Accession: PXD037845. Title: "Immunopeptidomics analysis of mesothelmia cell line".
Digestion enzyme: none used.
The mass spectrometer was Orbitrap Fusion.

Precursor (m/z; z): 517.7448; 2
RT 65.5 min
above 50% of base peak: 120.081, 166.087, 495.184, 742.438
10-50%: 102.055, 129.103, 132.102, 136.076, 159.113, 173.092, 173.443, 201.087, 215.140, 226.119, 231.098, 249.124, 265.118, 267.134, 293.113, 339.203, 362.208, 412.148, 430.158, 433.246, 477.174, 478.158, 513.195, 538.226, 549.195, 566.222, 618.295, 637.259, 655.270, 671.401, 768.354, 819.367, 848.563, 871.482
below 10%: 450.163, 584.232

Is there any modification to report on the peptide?
Modifications to report: none.

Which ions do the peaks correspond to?
166.087 y1, 267.134 y2, 201.087 b2, 430.158 b4, 655.270 b6, 768.354 b7, 249.124 y2-18, 362.208 y3-18, 412.148 b4-18, 637.259 b6-18, 173.092 a2, 215.140 internal-LT, 226.119 internal-PQ, 339.203 internal-PQL, 102.055 Imm-E, 120.081 Imm-F

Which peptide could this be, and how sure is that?
AENDPQLTF
Posterior probability: 99%

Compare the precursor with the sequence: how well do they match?
Error in ppm: +3.3 (calculated m/z 517.7431).